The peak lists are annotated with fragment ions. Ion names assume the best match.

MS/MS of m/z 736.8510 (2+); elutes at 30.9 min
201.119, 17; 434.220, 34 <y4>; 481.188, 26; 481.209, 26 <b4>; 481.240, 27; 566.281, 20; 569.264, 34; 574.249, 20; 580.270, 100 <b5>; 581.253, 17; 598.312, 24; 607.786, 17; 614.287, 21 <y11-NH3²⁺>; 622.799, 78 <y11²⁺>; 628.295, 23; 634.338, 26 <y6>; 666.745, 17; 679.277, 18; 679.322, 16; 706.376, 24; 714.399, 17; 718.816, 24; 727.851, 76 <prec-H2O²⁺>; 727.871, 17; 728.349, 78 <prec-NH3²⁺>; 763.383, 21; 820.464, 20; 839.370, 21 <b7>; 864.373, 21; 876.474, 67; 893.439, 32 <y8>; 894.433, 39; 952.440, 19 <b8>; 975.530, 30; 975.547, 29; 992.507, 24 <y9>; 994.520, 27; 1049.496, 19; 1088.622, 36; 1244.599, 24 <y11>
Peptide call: DLN[+0.9840]HVC[+57.0215]VISETGK
Match confidence: 98%
Mods: deamidation on N3 and carbamidomethylation on C6 | Formula: C61H101N17O23S | Error: -7.0 ppm | Matched intensity: 46% | Species: Homo sapiens

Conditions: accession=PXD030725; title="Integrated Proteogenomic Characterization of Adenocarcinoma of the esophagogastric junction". The sample analysed here came from Homo sapiens. The sample: material: esophagogastric junction tissue. Digest: trypsin. Mass spectrometer: autoflex.